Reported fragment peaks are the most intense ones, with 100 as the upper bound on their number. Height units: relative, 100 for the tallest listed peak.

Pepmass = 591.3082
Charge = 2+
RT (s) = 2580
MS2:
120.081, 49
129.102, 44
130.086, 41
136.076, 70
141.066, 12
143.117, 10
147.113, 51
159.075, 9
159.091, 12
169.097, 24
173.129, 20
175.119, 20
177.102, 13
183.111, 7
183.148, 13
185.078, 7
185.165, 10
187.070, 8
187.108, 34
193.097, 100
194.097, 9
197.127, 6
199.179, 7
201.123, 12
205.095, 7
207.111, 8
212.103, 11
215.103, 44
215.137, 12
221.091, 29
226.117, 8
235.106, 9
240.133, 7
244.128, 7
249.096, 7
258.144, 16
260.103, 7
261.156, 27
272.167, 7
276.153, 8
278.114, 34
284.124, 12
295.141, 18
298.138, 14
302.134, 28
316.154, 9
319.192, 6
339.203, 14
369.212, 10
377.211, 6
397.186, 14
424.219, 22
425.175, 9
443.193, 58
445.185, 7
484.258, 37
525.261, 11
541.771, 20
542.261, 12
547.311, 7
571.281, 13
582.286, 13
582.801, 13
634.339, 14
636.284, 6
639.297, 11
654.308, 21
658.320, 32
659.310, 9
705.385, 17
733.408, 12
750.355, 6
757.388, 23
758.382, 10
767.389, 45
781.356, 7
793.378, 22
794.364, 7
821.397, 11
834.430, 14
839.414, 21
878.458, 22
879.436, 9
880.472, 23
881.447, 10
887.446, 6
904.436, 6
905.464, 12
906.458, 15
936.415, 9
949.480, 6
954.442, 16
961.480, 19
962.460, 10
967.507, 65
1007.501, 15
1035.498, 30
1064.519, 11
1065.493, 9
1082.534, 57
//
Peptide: VDSLLENLEK plus a sodium ion in place of a proton (+21.982 Da), site not determined (probable)
Identified fragments:
147.113 y1
276.153 y2
654.308 y5
767.389 y6
880.472 y7
967.507 y8
484.258 y8(2+)
1082.534 y9
541.771 y9(2+)
215.103 b2
302.134 b3
793.378 b7
906.458 b8
1035.498 b9
129.102 y1-H2O
130.086 y1-NH3
258.144 y2-H2O
1064.519 y9-H2O
284.124 b3-H2O
187.108 a2
878.458 a8
1007.501 a9

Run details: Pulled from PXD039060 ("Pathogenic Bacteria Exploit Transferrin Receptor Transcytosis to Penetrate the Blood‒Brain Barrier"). This sample is of Homo sapiens origin. The study asks how meningitis-causing bacteria (NMEC, GBS and SPN) cross the blood-brain barrier, testing whether bacteria-containing vesicles fuse with transferrin receptor vesicles to allow transcytosis in human brain microvascular endothelial cells. Bacteria-containing vesicles were isolated magnetically from infected cells for proteomic analysis. Sample details: strain: HBMEC (human brain microvascular endothelial cells). The peptides come from proteins digested with trypsin. MS2 spectra: HCD, acquired on Q Exactive HF.